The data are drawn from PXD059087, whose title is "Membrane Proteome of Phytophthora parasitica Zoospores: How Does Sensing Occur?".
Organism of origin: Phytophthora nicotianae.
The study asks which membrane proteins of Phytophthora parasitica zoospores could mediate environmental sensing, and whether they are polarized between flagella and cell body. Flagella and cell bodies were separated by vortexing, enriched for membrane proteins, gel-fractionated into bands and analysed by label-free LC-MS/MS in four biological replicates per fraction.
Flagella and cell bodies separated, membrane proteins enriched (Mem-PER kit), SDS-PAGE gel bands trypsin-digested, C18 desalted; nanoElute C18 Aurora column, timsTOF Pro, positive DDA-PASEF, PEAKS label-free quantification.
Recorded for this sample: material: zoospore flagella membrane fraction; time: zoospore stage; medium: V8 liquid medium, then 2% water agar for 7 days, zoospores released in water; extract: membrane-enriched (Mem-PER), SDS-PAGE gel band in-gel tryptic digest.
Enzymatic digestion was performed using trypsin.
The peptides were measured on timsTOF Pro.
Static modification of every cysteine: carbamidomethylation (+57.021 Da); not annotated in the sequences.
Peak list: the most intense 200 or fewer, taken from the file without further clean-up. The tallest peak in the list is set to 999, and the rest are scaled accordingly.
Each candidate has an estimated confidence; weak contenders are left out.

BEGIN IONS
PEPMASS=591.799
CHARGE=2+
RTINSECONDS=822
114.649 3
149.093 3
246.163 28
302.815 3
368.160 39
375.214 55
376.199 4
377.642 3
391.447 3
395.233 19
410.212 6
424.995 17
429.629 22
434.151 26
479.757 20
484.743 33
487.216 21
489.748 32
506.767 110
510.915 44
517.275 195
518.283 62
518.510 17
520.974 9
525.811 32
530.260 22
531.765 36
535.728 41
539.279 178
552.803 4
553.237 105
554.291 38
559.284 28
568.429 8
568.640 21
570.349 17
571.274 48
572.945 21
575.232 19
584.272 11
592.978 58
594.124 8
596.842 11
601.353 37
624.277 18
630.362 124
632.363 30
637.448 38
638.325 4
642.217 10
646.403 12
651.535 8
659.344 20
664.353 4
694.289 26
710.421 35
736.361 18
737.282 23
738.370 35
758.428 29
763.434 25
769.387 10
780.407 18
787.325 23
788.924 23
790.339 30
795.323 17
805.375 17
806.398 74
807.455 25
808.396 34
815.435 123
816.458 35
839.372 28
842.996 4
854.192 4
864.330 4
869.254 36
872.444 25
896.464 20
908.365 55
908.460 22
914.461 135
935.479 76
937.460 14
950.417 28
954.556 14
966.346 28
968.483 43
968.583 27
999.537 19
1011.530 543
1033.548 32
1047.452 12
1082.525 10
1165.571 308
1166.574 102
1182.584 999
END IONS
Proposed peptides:
* DVH(+15.99)GQIAAEAR: high
PTMs: oxidation on H3 | Elemental formula: C48H79N17O18 | Share of listed intensity explained: 36% | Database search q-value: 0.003 | Stretches of unproven order: D1-V2, E9-R11
Assigned peaks: y5 at 517.275, y6 at 630.362, y7 at 758.428, y8 at 815.435, y9 at 968.483, y9^2 at 484.743, b3 at 368.160, b5 at 553.237, b8 at 808.396, p at 1182.584, y5+i at 518.283